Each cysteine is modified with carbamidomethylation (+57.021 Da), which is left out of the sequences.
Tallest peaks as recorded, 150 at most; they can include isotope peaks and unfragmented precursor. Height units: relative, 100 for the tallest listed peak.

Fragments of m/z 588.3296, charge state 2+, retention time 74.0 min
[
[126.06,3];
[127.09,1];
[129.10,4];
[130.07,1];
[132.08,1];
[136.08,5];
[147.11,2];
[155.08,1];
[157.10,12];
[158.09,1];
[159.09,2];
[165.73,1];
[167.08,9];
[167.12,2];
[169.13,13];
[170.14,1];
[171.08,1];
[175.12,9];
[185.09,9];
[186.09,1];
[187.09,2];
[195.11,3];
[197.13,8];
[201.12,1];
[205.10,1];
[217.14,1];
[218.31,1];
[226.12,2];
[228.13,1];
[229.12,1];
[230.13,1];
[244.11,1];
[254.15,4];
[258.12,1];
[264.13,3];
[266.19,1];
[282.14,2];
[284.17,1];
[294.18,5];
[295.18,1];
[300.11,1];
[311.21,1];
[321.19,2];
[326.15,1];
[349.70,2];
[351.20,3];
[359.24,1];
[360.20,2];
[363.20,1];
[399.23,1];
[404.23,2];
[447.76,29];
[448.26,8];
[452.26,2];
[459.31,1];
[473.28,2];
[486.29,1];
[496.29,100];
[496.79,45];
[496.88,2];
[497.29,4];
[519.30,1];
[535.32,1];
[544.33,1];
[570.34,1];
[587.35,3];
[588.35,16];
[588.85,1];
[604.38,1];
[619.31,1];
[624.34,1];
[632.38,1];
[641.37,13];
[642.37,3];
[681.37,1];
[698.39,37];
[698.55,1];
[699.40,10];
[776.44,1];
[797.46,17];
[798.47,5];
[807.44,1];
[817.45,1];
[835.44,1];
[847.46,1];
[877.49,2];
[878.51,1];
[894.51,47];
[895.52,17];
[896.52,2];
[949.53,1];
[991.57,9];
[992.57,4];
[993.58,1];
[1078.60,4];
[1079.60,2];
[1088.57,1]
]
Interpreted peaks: 175.12 y1 +R, 360.20 y3 +GQ, 473.28 y4 +L, 641.37 y6 +PA, 321.19 y6(2+), 698.39 y7 +G, 349.70 y7(2+), 797.46 y8 +V, 399.23 y8(2+), 894.51 y9 +P, 447.76 y9(2+), 991.57 y10 +P, 496.29 y10(2+), 1078.60 y11 +S, 185.09 b2 +PS, 282.14 b3 +P, 158.09 y1-NH3, 681.37 y7-NH3, 877.49 y9-NH3, 167.08 b2-H2O, 264.13 b3-H2O, 157.10 a2, 254.15 a3, 127.09 int(GP-CO), 155.08 int(GP), 167.12 int(PP-CO), 169.13 int(PV-CO), 195.11 int(PP), 197.13 int(PV), 226.12 int(GPA), 294.18 int(PPV), 351.20 int(PPVG), 170.14 int(PV-CO)+i, 295.18 int(PPV)+i, 448.26 y9(2+)+i, 496.79 y10(2+)+i, 497.29 y10(2+)+2i, 642.37 y6+i, 699.40 y7+i, 798.47 y8+i, 895.52 y9+i, 896.52 y9+2i, 992.57 y10+i, 993.58 y10+2i, 1079.60 y11+i
Match: PSPPVGPALGQR
Chance of being right: 99%
Molecular formula: C52H86N16O15
Monoisotopic mass: 1174.6459 Da
Explained intensity: 85%
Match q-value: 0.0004
Protein: Large ribosomal subunit protein uL11 (rplK, Q1LI16)
Taxon: Cupriavidus metallidurans
Neutral mass: 1174.645 Da
Termini: one end was not made by the enzyme
Residues whose order the peaks leave open: P7-A8, G10-Q11

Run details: The biological source of the sample is Cupriavidus metallidurans CH34. Conditions of this sample: medium: Tris-buffered mineral salt medium with sodium gluconate. Enzyme used for proteolysis: trypsin. Which instrument and fragmentation? Orbitrap Exploris 480 and HCD.